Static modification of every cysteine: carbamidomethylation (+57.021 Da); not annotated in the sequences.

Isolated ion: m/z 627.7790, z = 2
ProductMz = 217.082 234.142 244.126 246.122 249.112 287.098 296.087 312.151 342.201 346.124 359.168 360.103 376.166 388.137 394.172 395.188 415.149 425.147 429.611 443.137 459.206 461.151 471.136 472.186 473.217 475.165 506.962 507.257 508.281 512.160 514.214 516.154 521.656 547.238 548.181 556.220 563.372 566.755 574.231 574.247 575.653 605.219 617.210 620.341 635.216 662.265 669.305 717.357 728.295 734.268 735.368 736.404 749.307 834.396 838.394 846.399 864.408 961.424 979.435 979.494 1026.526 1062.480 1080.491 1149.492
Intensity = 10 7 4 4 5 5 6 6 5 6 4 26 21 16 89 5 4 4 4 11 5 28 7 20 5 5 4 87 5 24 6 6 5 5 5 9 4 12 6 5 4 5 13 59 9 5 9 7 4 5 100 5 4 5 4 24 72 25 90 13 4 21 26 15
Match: SSTDEDIICSK
Est. probability: 99%
Mods: only the fixed ones
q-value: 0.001
Neutral mass: 1253.543 Da
Peak annotations:
  217.082 int TD
  234.142 y2
  342.201 int DII
  346.124 int TDE
  360.103 int DED
  376.166 y3-H2O
  394.172 y3
  461.151 int TDED
  507.257 y4
  617.210 b6-H2O
  620.341 y5
  635.216 b6
  717.357 y6-H2O
  735.368 y6
  846.399 y7-H2O
  864.408 y7
  961.424 y8-H2O
  979.435 y8
  1062.480 y9-H2O
  1080.491 y9
  1149.492 y10-H2O

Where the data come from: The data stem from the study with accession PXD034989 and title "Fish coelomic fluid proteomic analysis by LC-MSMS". The peptides result from digestion with trypsin. Data acquired on timsTOF Pro.